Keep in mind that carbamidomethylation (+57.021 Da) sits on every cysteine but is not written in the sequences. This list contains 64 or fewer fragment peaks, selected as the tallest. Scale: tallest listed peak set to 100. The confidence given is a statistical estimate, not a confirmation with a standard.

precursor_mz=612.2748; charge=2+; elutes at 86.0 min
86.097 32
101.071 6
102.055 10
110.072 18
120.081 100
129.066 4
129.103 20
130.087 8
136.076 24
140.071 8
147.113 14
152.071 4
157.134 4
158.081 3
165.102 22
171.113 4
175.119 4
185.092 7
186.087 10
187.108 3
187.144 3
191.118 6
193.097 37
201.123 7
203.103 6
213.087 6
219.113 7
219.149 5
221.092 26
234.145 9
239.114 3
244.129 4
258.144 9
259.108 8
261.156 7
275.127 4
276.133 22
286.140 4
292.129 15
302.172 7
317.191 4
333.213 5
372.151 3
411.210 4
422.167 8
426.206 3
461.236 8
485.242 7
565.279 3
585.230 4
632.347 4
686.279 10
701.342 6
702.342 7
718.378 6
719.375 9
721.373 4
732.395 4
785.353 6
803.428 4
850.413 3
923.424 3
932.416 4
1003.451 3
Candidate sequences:
* GYAFVTYCN[Deamidated]K - 98%
Modifications: deamidation on N9; Explained intensity: 49%; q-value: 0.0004; Protein match: RRM domain-containing protein (hrpr-1, Q9NLD1); Location: 242-251; Observed mass: 1222.535 Da; Order taken from the database: G1-Y2, C8-N9
Identified fragments:
m/z 147.113: y(1)+ +K
m/z 422.167: y(3)+ +CN[Deamidated]
m/z 585.230: y(4)+ +Y
m/z 686.279: y(5)+ +T
m/z 785.353: y(6)+ +V
m/z 932.416: y(7)+ +F
m/z 1003.451: y(8)+ +A
m/z 221.092: b(2)+ +GY
m/z 292.129: b(3)+ +A
m/z 129.103: y(1)-H2O+
m/z 130.087: y(1)-NH3+
m/z 244.129: y(2)-H2O+
m/z 193.097: a(2)+
m/z 191.118: internal AF-CO
m/z 201.123: internal VT
m/z 219.113: internal AF
m/z 120.081: immonium F
m/z 136.076: immonium Y

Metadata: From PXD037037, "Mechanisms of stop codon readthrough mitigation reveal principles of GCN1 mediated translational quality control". The study's record names Caenorhabditis elegans and Homo sapiens. The peptides come from proteins digested with trypsin. The measurements used Q Exactive HF as the mass spectrometer and HCD for fragmentation.